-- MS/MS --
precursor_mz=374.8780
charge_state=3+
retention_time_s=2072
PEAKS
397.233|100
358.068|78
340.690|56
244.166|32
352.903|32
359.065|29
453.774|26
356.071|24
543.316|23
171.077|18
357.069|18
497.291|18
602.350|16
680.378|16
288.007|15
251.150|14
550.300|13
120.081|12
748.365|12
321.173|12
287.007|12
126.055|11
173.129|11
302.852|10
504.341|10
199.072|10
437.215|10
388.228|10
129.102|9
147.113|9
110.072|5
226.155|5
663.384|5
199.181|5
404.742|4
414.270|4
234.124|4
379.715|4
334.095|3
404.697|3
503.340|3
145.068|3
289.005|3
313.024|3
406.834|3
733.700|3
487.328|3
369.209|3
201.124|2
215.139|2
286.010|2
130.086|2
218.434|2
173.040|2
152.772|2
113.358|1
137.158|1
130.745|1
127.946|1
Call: ESLLHEGLPK
Confidence: almost certain
PTMs: none
Chemical formula: C50H83N13O16
Error: +3.6 ppm
Explained intensity: 51%
Bond coverage: 8 of 9
Taxon: Homo sapiens
Observed mass: 1121.612 Da
Stretches of unproven order: G7-L8
Ion assignments: y1+ (147.11) | y2+ (244.17) | y4+ (414.27) | y5+ (543.32) | y6+ (680.38) | y6++ (340.69) | y7++ (397.23) | y8++ (453.77) | y8+++ (302.85) | y9++ (497.29) | y1-H2O+ (129.10) | y1-NH3+ (130.09) | y2-H2O+ (226.16) | y7-H2O++ (388.23) | b2-H2O+ (199.07) | b7-H2O+ (748.37) | SL-CO internal (173.13) | SL internal (201.12) | LH internal (251.15) | LHEG internal (437.22) | H immonium (110.07)

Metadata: The sample analysed here came from Homo sapiens. Enzyme: trypsin. Ions fragmented via HCD.